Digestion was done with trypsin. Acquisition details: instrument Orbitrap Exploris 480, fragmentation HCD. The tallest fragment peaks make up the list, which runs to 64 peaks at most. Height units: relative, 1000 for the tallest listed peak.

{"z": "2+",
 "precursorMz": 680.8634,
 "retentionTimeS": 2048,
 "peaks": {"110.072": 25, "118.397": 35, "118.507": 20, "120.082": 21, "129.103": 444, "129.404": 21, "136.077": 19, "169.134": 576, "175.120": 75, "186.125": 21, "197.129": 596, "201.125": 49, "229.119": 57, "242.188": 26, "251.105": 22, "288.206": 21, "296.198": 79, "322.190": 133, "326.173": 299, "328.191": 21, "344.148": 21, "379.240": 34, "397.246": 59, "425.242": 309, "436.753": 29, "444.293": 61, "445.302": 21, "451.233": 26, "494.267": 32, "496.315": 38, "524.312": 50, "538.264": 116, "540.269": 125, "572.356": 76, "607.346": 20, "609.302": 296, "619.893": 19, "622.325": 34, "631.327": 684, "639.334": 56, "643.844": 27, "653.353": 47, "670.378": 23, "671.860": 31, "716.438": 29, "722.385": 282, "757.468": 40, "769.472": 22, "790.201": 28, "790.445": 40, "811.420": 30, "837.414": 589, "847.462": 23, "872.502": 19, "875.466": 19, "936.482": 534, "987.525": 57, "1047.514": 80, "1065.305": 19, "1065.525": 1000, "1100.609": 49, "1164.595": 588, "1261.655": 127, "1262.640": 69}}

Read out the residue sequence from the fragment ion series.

Precursor m/z 680.8634 at 2+ works out to 1359.712 Da neutral mass.

y series, C-terminal residue first, counted from water plus a proton (19.018):
y1 175.120: +156.102 = R
y2 322.190: +147.070 = F
y3 451.233: +129.043 = E
y4 538.264: +87.031 = S
y5 609.302: +71.038 = A
y6 722.385: +113.083 = L/I
y7 837.414: +115.029 = D
y8 936.482: +99.068 = V
y9 1065.525: +129.043 = E
y10 1164.595: +99.070 = V
y11 1261.655: +97.060 = P
Gap between the last y ion and the whole peptide (MH+): 99.06 = V

Take a proton (1.007) as the start and read the b series from the N-terminus:
b2 197.129: +196.122 = perhaps P + V (order unknown)
b3 296.198: +99.069 = V
b4 425.242: +129.044 = E
b5 524.312: +99.070 = V
b6 639.334: +115.022 = D

Peptide matched to the spectrum: VPVEVDIASEFR, computed mass 1359.703 Da. The mass differences alone cannot distinguish L from I.

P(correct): 0.99
Peak identities: y9 1065.525 | y11++ 631.327 | b2 197.129 | y7 837.414 | y10 1164.595 | a2 169.134 | y8 936.482 | b4 425.242 | int PVE 326.173 | y5 609.302 | y6 722.385 | y2 322.190 | y11 1261.655 | int PVEVD 540.269 | y4 538.264 | y9-H2O 1047.514 | b3 296.198 | y1 175.120 | a4 397.246 | int VE 229.119 | b6 639.334 | b5 524.312 | int VE-CO 201.125 | int PVEVDI 653.353 | a5 496.315 | y11-H2O++ 622.325 | parent-H2O++ 671.860 | y3 451.233 | int VEV 328.191 | F immonium 120.082 | int EVD 344.148